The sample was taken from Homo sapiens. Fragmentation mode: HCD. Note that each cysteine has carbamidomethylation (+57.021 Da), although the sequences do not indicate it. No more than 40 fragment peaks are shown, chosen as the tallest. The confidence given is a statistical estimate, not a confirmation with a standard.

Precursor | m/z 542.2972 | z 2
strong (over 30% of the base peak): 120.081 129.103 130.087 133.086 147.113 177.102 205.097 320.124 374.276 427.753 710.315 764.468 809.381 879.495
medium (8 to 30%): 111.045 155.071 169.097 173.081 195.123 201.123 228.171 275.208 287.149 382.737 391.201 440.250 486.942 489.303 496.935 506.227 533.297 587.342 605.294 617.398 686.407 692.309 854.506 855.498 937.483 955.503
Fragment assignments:
  120.081 imm F
  129.103 y1-H2O
  130.087 y1-NH3
  147.113 y1
  177.102 a2
  205.097 b2
  228.171 int(VK)
  275.208 y2
  320.124 b3
  374.276 y3
  382.737 y6++
  391.201 int(DFK)
  440.250 y7++
  489.303 y4
  506.227 int(DFKD)
  617.398 y5
  692.309 b6-H2O
  710.315 b6
  764.468 y6
  809.381 b7
  879.495 y7
  937.483 b8
What it could be:
- GFDFKDVKK (prob. 99%)
Theoretical neutral mass: 1082.5760 Da | Precursor error: +3.5 ppm | Residues whose order the peaks leave open: G1-F2